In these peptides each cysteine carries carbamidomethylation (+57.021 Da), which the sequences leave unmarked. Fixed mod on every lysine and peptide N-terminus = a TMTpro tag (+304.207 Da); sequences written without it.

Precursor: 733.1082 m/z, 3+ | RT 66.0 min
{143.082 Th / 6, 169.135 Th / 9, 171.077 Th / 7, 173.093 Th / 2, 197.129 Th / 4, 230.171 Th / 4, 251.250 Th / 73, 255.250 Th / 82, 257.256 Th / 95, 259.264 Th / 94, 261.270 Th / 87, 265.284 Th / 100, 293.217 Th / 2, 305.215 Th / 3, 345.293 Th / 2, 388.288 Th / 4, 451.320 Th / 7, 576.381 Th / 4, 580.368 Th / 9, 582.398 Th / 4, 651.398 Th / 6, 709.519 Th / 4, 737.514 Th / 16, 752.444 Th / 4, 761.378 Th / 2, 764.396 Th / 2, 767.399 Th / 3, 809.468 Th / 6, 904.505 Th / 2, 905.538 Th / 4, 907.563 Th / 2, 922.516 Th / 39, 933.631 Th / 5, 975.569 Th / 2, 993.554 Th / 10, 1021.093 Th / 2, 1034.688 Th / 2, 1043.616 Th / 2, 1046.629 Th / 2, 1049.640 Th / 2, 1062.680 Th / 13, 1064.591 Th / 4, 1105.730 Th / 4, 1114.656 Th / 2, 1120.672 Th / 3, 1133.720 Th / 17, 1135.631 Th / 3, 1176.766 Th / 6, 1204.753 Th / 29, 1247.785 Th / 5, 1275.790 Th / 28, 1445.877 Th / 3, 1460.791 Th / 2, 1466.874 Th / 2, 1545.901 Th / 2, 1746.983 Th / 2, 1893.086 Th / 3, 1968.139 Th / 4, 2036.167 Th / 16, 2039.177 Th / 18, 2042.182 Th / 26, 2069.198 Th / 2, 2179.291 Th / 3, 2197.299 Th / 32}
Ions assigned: 305.215 tag ion, 451.320 y1, 580.368 y2, 651.398 y3, 709.519 a1, 737.514 b1, 752.444 y4, 809.468 y5, 904.505 y6-H2O, 922.516 y6, 933.631 b3, 993.554 y7, 1034.688 a4, 1062.680 b4, 1064.591 y8, 1133.720 b5, 1135.631 y9, 1176.766 a6, 1204.753 b6, 1275.790 b7, 1460.791 y12, 1746.983 b12, 2197.299 p
Peptide: KPVEAAAP[+15.9949]GTAEK - 75%

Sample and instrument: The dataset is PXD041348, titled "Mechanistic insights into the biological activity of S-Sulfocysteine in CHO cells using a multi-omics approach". This sample is of Cricetulus griseus origin. Sample details: run type: fraction series; strain: CHO-K1 GS; material: cells; extract: tryptic peptides, high pH reversed-phase fraction; fraction: fraction 3. The sample was digested using trypsin. Measured on timsTOF Pro.